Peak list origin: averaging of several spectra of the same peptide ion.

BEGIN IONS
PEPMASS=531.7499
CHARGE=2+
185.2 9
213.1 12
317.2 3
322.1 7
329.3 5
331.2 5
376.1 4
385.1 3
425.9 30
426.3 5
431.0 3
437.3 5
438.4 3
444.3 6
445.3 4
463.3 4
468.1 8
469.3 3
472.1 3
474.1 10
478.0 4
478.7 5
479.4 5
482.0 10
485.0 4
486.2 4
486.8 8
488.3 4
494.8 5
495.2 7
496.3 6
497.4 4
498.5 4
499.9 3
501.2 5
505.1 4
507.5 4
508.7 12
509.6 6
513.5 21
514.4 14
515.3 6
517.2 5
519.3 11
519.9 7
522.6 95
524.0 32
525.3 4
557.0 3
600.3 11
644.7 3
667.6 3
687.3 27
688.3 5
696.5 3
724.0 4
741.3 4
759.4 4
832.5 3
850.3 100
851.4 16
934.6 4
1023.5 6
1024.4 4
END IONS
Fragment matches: [(322.1, "y2 +M(+15.99)R"), (600.3, "y4 +YD"), (687.3, "y5 +S"), (850.3, "y6 +Y"), (425.9, "y6^2"), (482.0, "y7^2 +I"), (213.1, "b2 +VI"), (376.1, "b3 +Y"), (463.3, "b4 +S"), (741.3, "b6 +YD"), (185.2, "a2"), (522.6, "p-H2O^2"), (688.3, "y5 iso1"), (851.4, "y6 iso1")]
Assignment: VIYSYDM(+15.99)R
How sure: confident, 99%
Explained intensity: 53%
Protein: Large ribosomal subunit protein mL61 (mrp49, C6Y4D2)

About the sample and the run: Origin (species): Schizosaccharomyces pombe. Dissociation method: CID. Fragment m/z values are accurate only to about 0.5.